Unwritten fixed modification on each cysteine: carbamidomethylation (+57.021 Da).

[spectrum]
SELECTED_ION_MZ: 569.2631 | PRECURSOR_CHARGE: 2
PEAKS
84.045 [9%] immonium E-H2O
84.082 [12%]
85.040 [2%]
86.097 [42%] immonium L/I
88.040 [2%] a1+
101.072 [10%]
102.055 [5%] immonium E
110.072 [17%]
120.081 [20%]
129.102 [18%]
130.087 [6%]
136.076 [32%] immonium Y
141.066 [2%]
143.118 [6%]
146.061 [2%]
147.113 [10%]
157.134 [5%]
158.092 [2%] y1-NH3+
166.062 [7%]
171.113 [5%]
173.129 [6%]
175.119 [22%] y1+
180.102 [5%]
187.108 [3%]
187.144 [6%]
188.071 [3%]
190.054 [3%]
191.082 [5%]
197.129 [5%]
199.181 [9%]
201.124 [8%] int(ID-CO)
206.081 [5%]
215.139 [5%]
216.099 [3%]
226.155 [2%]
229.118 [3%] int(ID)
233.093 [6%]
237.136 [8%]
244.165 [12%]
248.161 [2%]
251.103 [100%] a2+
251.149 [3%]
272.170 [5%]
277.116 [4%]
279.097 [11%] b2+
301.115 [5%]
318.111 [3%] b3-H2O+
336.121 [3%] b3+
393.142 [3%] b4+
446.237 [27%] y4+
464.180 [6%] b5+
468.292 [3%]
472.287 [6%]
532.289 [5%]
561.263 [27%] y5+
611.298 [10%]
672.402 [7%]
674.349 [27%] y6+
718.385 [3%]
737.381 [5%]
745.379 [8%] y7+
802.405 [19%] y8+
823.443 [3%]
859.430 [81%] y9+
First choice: DYGGAIDAAER [confident, 99%]
Bonds covered: 7 of 10 | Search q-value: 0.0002 | Organism: Sordaria macrospora | Neutral mass: 1136.512 Da

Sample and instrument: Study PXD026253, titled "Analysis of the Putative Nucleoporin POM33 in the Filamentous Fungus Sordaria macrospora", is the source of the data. In terms of species, the sample is from Sordaria macrospora. Mycelium grown 3 d in liquid BMM; anti-TagRFP-T immunoprecipitation on Protein G Dynabeads; SDS-PAGE, lanes cut into 4 pieces, tryptic in-gel digestion, C18 StageTips; nanoLC C18 94 min gradient, Q Exactive HF, top10 HCD DDA; MaxQuant LFQ. Peptides were produced with trypsin as the protease. These spectra were measured on Q Exactive HF. The peak lists were processed by MaxQuant, which moves fragments of known charge to their 1+ m/z.